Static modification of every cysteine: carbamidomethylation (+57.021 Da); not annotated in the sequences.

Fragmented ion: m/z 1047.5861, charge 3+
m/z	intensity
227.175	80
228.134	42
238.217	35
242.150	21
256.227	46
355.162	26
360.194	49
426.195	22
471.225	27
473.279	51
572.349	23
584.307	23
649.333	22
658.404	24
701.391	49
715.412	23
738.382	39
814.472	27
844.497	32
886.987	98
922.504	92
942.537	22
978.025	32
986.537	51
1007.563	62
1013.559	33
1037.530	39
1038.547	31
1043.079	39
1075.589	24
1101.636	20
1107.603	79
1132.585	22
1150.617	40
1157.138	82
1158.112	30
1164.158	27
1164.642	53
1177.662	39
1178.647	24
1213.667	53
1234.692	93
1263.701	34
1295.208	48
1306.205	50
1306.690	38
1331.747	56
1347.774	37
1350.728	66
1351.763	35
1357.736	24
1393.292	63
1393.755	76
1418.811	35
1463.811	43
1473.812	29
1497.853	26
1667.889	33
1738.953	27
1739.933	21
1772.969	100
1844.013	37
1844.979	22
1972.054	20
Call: LLEPVYLVEIQAPEQALGGIYSVLNQKR, 99%
Modified residues: none; Calculated monoisotopic mass: 3139.7281 Da; Error: +2.7 ppm; Explained intensity: 54%; Bonds covered: 16 of 27; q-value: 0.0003; Measured neutral mass: 3139.736 Da; Residues whose order the peaks leave open: E3-V5, P13-Q15, G19-I20, S22-V23, L24-R28
Fragment ions: {"b2": 227.175, "int LN": 228.134, "int IQ": 242.150, "int PEQ": 355.162, "int PVY": 360.194, "int PVYL": 473.279, "int PVYLV": 572.349, "y5": 658.404, "y13-NH3 2+": 701.391, "b6": 715.412, "y7": 844.497, "y16 2+": 886.987, "y17 2+": 922.504, "y18-NH3 2+": 978.025, "y18 2+": 986.537, "y8": 1007.563, "y19 2+": 1043.079, "y20 2+": 1107.603, "y21 2+": 1157.138, "y10": 1177.662, "y22 2+": 1213.667, "y11": 1234.692, "y23 2+": 1295.208, "y12": 1347.774, "b12-NH3": 1351.763, "y13": 1418.811, "y16": 1772.969, "y17": 1844.013, "y18": 1972.054}

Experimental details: Protein digestion was performed with trypsin. The instrument in this experiment was Q Exactive HF.